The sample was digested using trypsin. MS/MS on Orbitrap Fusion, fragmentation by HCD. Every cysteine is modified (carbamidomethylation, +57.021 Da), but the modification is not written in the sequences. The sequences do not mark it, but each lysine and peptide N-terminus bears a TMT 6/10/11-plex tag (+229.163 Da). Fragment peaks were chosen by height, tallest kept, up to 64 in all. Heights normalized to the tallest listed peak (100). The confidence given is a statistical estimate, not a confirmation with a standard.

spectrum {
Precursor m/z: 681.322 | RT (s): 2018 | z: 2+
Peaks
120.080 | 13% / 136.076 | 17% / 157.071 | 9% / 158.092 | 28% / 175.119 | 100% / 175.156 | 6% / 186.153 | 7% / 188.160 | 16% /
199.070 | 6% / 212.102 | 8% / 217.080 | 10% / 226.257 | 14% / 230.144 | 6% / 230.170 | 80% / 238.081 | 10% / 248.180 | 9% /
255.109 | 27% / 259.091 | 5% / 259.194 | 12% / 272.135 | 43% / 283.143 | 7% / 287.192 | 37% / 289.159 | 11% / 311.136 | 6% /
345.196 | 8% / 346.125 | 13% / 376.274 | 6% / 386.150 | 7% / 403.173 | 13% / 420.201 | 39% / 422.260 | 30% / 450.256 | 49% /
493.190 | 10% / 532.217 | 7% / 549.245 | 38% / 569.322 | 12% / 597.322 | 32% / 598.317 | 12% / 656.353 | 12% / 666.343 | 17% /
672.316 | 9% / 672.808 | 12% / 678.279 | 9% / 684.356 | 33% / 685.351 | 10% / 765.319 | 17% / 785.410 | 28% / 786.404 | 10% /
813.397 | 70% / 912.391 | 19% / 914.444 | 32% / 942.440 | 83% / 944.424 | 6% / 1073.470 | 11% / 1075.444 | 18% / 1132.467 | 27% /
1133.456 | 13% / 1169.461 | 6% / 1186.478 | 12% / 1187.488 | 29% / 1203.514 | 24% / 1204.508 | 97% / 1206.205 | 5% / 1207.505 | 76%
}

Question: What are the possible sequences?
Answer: GYFSEEMNR, near certain

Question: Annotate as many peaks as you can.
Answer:
y1: 175.12
y2: 289.16
y3: 420.20
y4: 549.25
y5: 678.28
y6: 765.32
y7: 912.39
y8: 1075.44
b1: 287.19
b2: 450.26
b3: 597.32
b4: 684.36
b5: 813.40
b6: 942.44
b7: 1073.47
y1-NH3: 158.09
y2-NH3: 272.14
y3-NH3: 403.17
y4-NH3: 532.22
b4-H2O: 666.34
a1: 259.19
a2: 422.26
a3: 569.32
a6: 914.44
precursor-H2O 2+: 672.32
precursor-NH3 2+: 672.81
SE-H2O internal: 199.07
SE internal: 217.08
EE internal: 259.09
YF-CO internal: 283.14
YF internal: 311.14
SEE internal: 346.13
FSEE internal: 493.19
imm(F): 120.08
imm(Y): 136.08
whole tag: 230.17